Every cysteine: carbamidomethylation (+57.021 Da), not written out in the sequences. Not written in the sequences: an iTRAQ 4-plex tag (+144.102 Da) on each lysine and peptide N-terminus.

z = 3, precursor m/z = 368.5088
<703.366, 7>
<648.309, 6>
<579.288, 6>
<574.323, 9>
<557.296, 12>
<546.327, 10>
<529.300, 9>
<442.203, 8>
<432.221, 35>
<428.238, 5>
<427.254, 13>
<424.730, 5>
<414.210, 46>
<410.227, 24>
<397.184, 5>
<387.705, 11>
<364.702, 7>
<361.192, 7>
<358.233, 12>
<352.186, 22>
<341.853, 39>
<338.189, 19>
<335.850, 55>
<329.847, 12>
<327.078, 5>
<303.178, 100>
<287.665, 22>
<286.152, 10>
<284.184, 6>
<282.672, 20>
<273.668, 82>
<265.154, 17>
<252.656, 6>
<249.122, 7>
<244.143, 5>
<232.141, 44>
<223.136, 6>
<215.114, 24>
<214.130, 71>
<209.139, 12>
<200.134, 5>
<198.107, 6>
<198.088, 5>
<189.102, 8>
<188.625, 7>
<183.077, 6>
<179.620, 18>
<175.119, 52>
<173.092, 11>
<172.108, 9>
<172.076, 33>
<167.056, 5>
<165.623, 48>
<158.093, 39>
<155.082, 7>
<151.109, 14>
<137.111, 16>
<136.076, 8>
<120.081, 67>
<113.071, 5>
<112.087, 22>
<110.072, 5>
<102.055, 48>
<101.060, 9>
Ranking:
1. RGS(+79.97)FEAGR - high, 99%
Explained intensity: 59%
Backbone bonds with an ion: 7 of 7
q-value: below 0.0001
Source protein: Sarcoplasmic/endoplasmic reticulum calcium ATPase regulator ARLN (Arln, Q99M08)
Precursor neutral mass: 1102.505 Da
Fragment ions:
y3: 303.178
b3-H3PO4^2: 214.130
immonium F: 120.081
p-H3PO4^3: 335.850
y1: 175.119
immonium E: 102.055
y4-H2O: 414.210
y2: 232.141
y1-NH3: 158.093
y4: 432.221
y2-NH3: 215.114
b5-H3PO4^2: 352.186
immonium R-NH3: 112.087
b4-H3PO4^2: 287.665
b2^2: 179.620
b1^2: 151.109
b3-H3PO4: 427.254
b2: 358.233
b6-H3PO4^2: 387.705
y3-NH3: 286.152
b4-H3PO4: 574.323
b5-H3PO4: 703.366
y6-H3PO4: 648.309
y5: 579.288

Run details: Material from Mus musculus was analysed. Experimental condition: material: primary astrocytes; extract: singly phosphorylated peptides; fraction: 2. The sample was digested using trypsin. The instrument in this experiment was Q Exactive.